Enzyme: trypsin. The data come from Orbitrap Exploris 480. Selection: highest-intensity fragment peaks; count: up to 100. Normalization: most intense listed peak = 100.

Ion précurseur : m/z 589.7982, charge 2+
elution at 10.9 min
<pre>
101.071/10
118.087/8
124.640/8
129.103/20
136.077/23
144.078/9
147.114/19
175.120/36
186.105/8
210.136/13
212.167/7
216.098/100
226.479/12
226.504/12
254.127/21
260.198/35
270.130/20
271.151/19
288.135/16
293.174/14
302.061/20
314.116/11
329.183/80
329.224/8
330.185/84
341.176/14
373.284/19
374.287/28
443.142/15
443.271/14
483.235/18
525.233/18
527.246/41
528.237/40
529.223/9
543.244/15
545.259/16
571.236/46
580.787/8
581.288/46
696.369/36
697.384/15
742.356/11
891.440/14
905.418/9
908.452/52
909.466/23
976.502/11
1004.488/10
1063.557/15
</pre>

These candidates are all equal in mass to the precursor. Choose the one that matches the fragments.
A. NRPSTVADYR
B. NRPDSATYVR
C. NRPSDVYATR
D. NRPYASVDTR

Best fit: B
Number of matched b and y ions: 4 for A, 8 for B, 4 for C and 4 for D.

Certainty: very strong
Peaks accounted for:
mz,ion
175.120,y1
696.369,y6
908.452,y8
271.151,b2
483.235,b4
742.356,b7
905.418,b8
1004.488,b9
254.127,b2-NH3
581.288,precursor-NH3++
136.077,imm Y